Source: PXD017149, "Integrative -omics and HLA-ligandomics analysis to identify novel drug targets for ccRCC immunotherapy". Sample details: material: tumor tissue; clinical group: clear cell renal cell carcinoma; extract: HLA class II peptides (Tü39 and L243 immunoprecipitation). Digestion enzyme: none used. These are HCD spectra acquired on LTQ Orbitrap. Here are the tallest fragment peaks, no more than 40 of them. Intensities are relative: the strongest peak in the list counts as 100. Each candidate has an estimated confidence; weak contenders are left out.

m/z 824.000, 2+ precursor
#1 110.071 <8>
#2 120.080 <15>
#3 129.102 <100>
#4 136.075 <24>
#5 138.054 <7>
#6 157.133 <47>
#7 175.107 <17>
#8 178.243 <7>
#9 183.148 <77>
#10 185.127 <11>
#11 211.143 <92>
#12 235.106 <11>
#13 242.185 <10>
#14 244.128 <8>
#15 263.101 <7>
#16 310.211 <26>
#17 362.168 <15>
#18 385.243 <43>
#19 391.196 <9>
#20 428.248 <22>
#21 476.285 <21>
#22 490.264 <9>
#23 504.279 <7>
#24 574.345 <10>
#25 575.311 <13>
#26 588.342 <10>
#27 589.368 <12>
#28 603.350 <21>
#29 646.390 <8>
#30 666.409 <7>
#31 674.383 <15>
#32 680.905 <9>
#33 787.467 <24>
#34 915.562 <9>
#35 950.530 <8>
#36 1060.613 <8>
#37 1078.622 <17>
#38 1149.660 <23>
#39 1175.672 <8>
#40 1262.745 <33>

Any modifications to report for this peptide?
Nope.

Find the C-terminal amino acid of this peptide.
Glycine (G).

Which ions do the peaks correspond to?
175.11 -> y2 | 385.24 -> y4 | 185.13 -> b2 | 428.25 -> b4 | 575.31 -> b5 | 674.38 -> b6 | 787.47 -> b7 | 915.56 -> b8 | 1078.62 -> b9 | 1149.66 -> b10 | 1262.75 -> b11 | 1060.61 -> b9-18 | 157.13 -> a2 | 646.39 -> a6 | 310.21 -> PLV internal | 362.17 -> DFV internal | 391.20 -> KDF internal | 476.29 -> LKYA internal | 490.26 -> KDFV internal | 504.28 -> IKDF internal | 120.08 -> imm(F) | 136.08 -> imm(Y)

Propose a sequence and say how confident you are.
AIKDFVLKYALPLVG (confidence 99%)

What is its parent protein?
Protein disulfide-isomerase A4 (PDIA4, P13667), residues 384 to 398.